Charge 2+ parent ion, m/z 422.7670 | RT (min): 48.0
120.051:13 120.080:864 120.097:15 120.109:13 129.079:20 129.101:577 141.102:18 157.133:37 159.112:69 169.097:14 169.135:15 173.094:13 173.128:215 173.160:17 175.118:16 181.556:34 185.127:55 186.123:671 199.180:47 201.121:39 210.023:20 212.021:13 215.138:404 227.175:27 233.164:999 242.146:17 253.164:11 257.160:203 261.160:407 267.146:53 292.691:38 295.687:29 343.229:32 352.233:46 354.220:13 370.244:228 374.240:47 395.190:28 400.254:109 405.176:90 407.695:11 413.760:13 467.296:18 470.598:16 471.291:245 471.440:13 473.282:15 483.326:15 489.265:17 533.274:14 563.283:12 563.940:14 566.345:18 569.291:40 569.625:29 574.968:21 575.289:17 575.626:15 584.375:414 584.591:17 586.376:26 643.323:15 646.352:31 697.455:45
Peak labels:
233.164 → a2
120.080 → immonium F
186.123 → internal-GK
584.375 → y6
261.160 → b2
215.138 → y2
471.291 → y5
370.244 → internal-LAGK
257.160 → internal-AGK
400.254 → y4
185.127 → internal-LA
374.240 → b3
199.180 → internal-LL-28
697.455 → y7
292.691 → y6^2
157.133 → internal-LA-28
343.229 → y3
227.175 → internal-LL
413.760 → prec-18^2
Matches: {"FLLAGKPV": "99%"}
Modified residues: none; Formula: C42H69N9O9; Calculated monoisotopic mass: 843.5218 Da; Bond coverage: 6 of 7; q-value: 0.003; From protein: Secretoglobin family 1D member 1 (SCGB1D1, O95968); Residues: 34-41; Taxon: Homo sapiens; Observed mass: 843.519 Da; Stretches of unproven order: P7-V8

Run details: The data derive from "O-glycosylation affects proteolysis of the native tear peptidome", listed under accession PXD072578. The sample originates from Homo sapiens. There was no protease digestion in this experiment. Mass spectrometer Orbitrap Eclipse, fragmentation HCD.